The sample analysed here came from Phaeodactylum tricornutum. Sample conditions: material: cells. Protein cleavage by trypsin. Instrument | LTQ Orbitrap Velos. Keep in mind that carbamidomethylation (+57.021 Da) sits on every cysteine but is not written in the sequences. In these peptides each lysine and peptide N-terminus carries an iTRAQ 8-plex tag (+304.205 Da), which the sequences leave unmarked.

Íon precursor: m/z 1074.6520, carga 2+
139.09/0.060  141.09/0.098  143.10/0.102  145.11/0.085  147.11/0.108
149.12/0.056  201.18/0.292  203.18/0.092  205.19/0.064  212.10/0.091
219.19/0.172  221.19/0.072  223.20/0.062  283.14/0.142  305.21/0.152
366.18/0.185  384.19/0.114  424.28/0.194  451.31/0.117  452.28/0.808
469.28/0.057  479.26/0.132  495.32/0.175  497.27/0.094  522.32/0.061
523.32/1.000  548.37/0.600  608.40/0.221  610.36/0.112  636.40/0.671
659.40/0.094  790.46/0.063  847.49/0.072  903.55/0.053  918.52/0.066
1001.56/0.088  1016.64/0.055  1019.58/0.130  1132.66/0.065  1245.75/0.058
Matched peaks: 212.10 is int(PN); 283.14 is int(PNA); 305.21 is cleaved tag; 384.19 is int(PNAT); 424.28 is a1; 451.31 is y1; 452.28 is b1; 495.32 is a2; 497.27 is int(PNATI); 523.32 is b2; 548.37 is y2; 608.40 is a3; 610.36 is int(PNATIL); 636.40 is b3; 659.40 is y3-NH3; 790.46 is y4; 847.49 is b5; 903.55 is y5; 918.52 is b6; 1001.56 is b7-H2O; 1016.64 is y6; 1019.58 is b7; 1132.66 is b8; 1245.75 is b9
Plausible peptides:
1. FALPNATILLNQPK (near certain)
Mods: only the fixed ones; Formula: C86[13C]14H166N24[15N]2O25; Calculated monoisotopic mass: 2147.2928 Da; Explained intensity: 76%; Backbone bonds with an ion: 11 of 13; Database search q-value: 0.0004; Protein match: ATP-dependent Clp protease proteolytic subunit (PTTT1_LOCUS45528, A0A8J9TC99); Residues: 107-120; Protein's organism: Phaeodactylum tricornutum; Stretches of unproven order: P4-N5, N11-Q12